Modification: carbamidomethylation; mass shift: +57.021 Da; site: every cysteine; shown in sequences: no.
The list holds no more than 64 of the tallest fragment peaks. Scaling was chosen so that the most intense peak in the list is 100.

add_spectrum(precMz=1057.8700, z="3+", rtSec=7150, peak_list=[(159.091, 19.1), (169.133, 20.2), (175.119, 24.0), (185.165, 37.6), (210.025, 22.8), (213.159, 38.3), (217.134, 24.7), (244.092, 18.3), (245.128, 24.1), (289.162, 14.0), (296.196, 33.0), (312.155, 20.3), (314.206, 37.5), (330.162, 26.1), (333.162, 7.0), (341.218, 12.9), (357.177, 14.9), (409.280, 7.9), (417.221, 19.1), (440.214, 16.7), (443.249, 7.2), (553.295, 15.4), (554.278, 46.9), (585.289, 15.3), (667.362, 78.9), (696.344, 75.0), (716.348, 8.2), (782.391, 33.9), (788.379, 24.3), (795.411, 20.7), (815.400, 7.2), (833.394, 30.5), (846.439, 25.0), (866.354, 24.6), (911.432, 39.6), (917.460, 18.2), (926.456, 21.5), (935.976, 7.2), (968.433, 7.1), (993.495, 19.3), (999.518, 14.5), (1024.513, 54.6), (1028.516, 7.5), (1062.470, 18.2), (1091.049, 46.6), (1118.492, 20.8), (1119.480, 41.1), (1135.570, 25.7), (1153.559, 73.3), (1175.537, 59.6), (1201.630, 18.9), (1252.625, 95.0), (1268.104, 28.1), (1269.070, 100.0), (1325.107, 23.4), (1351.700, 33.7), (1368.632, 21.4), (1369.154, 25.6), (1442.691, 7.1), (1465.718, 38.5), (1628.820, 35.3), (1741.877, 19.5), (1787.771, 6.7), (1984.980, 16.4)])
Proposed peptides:
1. VITLDTNFSPVN[Deamidated]QLYNVVELEDIHQNR: tentative
2. VITLDTNFSPVNQ[Deamidated]LYNVVELEDIHQNR: tentative
Positional isomers that this scan does not fully resolve.
Fragment ions, taking the likeliest candidate: y1 175.119, a2 185.165, b2 213.159, internal N[Deamidated]Q 244.092, y2 289.162, b3-H2O 296.196, internal PVN[Deamidated] 312.155, b3 314.206, internal N[Deamidated]QL 357.177, b4-H2O 409.280, y3 417.221, internal PVN[Deamidated]Q 440.214, internal ITLD 443.249, internal PVN[Deamidated]QL 553.295, y4 554.278, y5 667.362, y6 782.391, y7 911.432, y8 1024.513, y18++ 1091.049, y9 1153.559, y10 1252.625, y11 1351.700, y12 1465.718, y13 1628.820, y14 1741.877, y16 1984.980

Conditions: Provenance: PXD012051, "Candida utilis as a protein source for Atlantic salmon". The material is from Salmo salar. Sample details: material: blood plasma. Protein digestion was performed with trypsin. Instrument for these spectra: Q Exactive.